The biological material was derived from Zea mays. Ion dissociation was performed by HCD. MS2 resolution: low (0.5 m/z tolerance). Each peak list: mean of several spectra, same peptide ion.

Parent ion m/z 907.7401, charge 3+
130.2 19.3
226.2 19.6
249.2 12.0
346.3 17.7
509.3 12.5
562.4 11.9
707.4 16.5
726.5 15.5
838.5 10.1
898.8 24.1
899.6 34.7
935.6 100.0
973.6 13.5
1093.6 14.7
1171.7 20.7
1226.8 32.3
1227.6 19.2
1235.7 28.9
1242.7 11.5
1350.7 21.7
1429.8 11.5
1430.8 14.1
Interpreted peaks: 838.5 -> y(7); 935.6 -> y(8); 1235.7 -> y(11); 1350.7 -> y(12); 1226.8 -> y(21)++; 1093.6 -> b(10); 130.2 -> y(1)-NH3; 707.4 -> y(6)-H2O
Top hit: APTFDMDLSDFMDGDKPISYDNVK, 0.90
Monoisotopic mass: 2720.1986 Da | Intensity explained: 51% | Bond coverage: 6 of 23 | Residues whose order the peaks leave open: A1-T3, F4-D10, F11-M12, G14-K16, I18-K24